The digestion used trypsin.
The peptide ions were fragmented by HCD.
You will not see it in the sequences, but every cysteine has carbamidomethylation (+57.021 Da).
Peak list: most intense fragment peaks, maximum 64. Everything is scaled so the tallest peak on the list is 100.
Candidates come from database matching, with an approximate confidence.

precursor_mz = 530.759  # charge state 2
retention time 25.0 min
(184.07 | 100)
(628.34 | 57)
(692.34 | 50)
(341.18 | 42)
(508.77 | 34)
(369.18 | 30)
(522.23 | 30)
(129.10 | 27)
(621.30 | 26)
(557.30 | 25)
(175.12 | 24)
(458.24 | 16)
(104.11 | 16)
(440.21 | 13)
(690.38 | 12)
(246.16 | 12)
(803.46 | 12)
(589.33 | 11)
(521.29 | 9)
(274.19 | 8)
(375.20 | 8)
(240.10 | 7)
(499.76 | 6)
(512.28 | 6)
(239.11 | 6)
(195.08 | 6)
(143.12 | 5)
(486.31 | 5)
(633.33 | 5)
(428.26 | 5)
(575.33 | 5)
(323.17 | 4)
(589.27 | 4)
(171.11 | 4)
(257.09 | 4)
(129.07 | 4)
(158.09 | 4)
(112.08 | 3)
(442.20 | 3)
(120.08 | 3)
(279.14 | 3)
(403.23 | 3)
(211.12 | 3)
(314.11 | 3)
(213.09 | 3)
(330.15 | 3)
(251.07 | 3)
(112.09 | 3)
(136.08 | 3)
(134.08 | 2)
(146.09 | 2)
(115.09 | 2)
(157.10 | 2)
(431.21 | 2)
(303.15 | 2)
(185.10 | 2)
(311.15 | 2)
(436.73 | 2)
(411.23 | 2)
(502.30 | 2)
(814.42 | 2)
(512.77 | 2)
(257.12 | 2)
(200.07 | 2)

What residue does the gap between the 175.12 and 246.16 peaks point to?
Observed 71.04, residue mass 71.04, matched to alanine (A).

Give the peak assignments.
  175.12 y1 +R
  246.16 y2 +A
  375.20 y3 +E
  522.23 y4 +M[+15.9949]
  621.30 y5 +V
  311.15 y5(2+)
  692.34 y6 +A
  369.18 b3 +[-17.0265]-QKE
  440.21 b4 +A
  158.09 y1-NH3
  458.24 y4-CH4SO
  557.30 y5-CH4SO
  628.34 y6-CH4SO
  341.18 a3
  112.09 immonium R-NH3

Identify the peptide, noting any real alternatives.
[-17.0265]-QKEAVM[+15.9949]EAR (confidence 99%)

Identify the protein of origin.
Sec1 family domain containing 2 (SCFD2, A0A1D5NZ00, Gallus gallus), residues 320 to 328.